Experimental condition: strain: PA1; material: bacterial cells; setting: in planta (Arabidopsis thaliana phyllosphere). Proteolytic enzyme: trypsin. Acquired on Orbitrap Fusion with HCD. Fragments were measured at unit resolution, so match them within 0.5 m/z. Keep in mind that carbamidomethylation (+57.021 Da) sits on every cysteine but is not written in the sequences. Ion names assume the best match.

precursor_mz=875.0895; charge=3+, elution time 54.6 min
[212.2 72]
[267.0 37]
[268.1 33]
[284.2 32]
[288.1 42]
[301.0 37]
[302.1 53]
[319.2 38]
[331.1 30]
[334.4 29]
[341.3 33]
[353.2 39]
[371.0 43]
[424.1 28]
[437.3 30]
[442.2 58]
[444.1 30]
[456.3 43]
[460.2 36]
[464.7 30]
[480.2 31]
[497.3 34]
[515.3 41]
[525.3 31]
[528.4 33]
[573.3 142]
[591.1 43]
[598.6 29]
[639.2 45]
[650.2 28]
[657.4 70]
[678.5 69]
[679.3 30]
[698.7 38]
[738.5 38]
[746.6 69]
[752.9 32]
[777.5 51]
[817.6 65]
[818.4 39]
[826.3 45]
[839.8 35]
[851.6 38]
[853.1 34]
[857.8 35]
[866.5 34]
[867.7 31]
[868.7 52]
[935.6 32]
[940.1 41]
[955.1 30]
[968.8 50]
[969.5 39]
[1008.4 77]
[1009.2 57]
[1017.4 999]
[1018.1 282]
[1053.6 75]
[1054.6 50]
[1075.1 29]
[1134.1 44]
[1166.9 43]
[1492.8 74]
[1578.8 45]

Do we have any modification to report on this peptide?
Nope.

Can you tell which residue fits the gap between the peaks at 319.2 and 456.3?
The peaks are 137.1 apart, matching histidine (H) with residue mass 137.1.

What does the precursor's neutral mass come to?
Result 2622.247 Da; calc: (m/z − 1.00728) × 3.

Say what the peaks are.
mz,ion
319.2,y3 +SGR
456.3,y4 +H
826.3,y7 +QNQ
1053.6,y10 +GAV
746.6,y14++
1578.8,y15 +S
839.8,y16++ +V
940.1,y18++ +SN
968.8,y19++ +G
1017.4,y20++ +P
460.2,b5
212.2,b3-H2O
341.3,b4-H2O
442.2,b5-H2O
573.3,b6-H2O
1054.6,y10 isotope

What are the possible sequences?
ASAETMPGSNVSPEVLGAVQNQHSGR (99%)

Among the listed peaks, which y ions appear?
y3, y4, y7, y10, y14, y15, y16, y18, y19 and y20.

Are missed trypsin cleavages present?
Missed sites: 0.

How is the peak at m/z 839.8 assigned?
The annotation at m/z 839.8 is y16++, which stands for the last 16 residues (VSPEVLGAVQNQHSGR), charge 2+.

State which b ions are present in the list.
b5.